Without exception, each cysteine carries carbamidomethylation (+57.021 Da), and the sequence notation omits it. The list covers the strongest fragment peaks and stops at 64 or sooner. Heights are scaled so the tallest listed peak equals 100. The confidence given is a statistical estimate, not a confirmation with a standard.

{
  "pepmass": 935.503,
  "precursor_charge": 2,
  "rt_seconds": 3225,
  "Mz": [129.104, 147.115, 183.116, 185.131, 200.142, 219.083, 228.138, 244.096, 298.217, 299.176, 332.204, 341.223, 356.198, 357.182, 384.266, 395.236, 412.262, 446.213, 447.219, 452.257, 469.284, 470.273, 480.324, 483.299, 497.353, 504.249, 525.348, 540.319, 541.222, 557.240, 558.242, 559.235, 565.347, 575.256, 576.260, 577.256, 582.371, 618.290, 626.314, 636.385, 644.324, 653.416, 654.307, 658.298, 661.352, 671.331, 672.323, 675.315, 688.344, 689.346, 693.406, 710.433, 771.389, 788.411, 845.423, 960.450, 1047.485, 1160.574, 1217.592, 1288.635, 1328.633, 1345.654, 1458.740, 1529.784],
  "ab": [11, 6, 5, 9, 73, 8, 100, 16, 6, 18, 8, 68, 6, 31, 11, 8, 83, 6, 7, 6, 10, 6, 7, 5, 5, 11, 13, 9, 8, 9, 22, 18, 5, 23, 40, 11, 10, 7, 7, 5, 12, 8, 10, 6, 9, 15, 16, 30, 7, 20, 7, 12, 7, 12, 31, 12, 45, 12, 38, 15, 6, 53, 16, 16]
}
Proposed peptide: NIIALGAGISDGLGNGDNAK (confidence 99%)
Mods: none | Calculated monoisotopic mass: 1868.9592 Da | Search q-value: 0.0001 | From protein: Glycerol-3-phosphate dehydrogenase [NAD(P)+] (gpsA, A0A291C1L3) | Location: 195-214 | Organism: Brochothrix thermosphacta | Measured neutral mass: 1868.991 Da | Stretches of unproven order: N1-I2, G12-L13, G16-A19
Assignments: 228.138: b2+, 412.262: b4+, 200.142: a2+, 341.223: b3+, 1345.654: y15+, 1047.485: y11+, 1217.592: y13+, 845.423: y9+, 675.315: y7+, 299.176: internal LGAG, 1529.784: y17+, 1458.740: y16+, 1288.635: y14+, 525.348: b5+, 960.450: y10+, 710.433: b8+, 1160.574: y12+, 129.104: y1-H2O+, 384.266: a4+, 504.249: y5+, 582.371: b6+, 185.131: internal IA, 395.236: b4-NH3+, 618.290: y6+, 693.406: b8-NH3+, 298.217: internal IIA, 1328.633: y15-NH3+, 147.115: y1+, 565.347: b6-NH3+, 636.385: b7-NH3+, 497.353: a5+

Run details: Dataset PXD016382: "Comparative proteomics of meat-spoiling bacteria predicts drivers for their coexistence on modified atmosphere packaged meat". Sample details: material: bacterial cells; medium: meat simulation medium; time: exponential growth phase. Proteins were digested with trypsin. Instrument: Q Exactive HF-X; fragmentation: HCD.